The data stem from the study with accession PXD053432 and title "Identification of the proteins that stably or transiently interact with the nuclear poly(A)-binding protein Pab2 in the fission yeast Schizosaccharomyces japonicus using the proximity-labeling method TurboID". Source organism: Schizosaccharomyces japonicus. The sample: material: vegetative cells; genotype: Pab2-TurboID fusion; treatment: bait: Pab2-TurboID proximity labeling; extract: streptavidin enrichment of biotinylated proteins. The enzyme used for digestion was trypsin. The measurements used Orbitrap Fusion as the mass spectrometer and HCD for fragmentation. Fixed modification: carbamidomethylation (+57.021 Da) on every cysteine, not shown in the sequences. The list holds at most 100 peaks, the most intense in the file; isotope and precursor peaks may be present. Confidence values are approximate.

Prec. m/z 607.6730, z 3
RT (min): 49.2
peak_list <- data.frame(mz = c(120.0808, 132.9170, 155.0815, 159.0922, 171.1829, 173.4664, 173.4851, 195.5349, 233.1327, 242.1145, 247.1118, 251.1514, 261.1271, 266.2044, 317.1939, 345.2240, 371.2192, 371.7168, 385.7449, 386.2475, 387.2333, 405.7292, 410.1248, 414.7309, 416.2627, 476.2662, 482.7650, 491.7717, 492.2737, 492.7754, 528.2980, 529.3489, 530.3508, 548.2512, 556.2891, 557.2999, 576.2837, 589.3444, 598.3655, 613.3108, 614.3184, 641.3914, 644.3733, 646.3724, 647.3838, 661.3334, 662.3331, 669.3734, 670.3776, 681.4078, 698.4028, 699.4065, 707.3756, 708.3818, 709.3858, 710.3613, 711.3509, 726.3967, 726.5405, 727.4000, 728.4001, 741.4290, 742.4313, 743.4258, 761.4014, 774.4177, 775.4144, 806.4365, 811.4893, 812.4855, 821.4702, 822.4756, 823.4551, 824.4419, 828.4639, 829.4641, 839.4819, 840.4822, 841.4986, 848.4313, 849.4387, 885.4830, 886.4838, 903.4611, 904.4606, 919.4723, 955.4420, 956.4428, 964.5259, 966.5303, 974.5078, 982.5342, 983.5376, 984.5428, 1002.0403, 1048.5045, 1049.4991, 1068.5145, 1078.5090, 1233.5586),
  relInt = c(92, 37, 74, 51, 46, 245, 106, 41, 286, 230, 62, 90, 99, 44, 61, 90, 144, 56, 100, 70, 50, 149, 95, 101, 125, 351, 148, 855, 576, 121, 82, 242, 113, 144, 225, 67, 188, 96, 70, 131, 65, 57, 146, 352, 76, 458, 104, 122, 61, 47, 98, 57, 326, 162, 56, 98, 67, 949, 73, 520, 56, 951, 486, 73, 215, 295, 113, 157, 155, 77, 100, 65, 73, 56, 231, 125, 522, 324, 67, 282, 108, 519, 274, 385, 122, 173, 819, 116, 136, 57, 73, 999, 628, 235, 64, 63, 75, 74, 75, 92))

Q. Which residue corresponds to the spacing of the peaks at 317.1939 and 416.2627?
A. The spacing comes out at 99.0688. That corresponds to valine (V), residue mass 99.0684.

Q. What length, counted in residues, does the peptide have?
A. 18 residues.

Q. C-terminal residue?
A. R, arginine.

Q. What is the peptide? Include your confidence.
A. LHSFAIGLPGSPDLVAAR
Reliability: secure
Competing matches: none

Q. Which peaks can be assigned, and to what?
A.
982.5342,y10
741.4290,y7
726.3967,b7
491.7717,y10++
983.5376,y10 M+1
492.2737,y10++ M+1
839.4819,b8
727.4000,b7 M+1
885.4830,y9
742.4313,y7 M+1
840.4822,b8 M+1
886.4838,y9 M+1
529.3489,y5
984.5428,y10 M+2
828.4639,y8
242.1145,internal PGS
556.2891,b5
811.4893,a8
405.7292,y8-H2O++
482.7650,y10-H2O++
644.3733,y6
371.2192,y7++
964.5259,y10-H2O
416.2627,y4
829.4641,y8 M+1
669.3734,b6
492.7754,y10++ M+2
530.3508,y5 M+1
414.7309,y8++
821.4702,b8-H2O
698.4028,a7
120.0808,imm F
251.1514,b2
528.2980,a5
812.4855,a8 M+1
155.0815,internal PG
822.4756,b8-H2O M+1
317.1939,y3
670.3776,b6 M+1
699.4065,a7 M+1
728.4001,b7 M+2

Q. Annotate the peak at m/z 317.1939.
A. The ion y3 gives the peak at m/z 317.1939; it corresponds to the last 3 residues (AAR), charge 1+.

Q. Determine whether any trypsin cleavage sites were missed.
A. The peptide contains none.